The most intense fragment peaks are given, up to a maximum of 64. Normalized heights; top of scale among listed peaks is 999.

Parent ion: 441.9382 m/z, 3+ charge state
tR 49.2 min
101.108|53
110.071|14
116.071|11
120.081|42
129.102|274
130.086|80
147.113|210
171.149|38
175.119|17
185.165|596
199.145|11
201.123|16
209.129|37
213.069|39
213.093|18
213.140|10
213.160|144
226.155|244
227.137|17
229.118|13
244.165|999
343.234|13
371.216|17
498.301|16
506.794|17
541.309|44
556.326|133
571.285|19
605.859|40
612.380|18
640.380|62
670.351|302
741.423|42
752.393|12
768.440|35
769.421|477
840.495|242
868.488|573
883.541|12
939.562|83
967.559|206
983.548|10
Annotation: y1 147.113, y2 244.165, y3 343.234, y8 883.541, y9²⁺ 506.794, y10²⁺ 556.326, y11²⁺ 605.859, b2 213.160, y1-H2O 129.102, y1-NH3 130.086, y2-H2O 226.155, y2-NH3 227.137, y4-NH3²⁺ 213.140, a2 185.165, VV-CO internal 171.149, VV internal 199.145, VE-CO internal 201.123, VE internal 229.118, VELR internal 498.301, imm. K 101.108
Sequence: IVVELRGDVVPK (prob. 0.99)
Modifications: none; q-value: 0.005; Residues whose order the peaks leave open: L5-V9

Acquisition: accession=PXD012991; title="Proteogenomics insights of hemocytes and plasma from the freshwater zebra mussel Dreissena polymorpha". The sample originates from Dreissena polymorpha. Digestion enzyme: trypsin. Run on Q Exactive.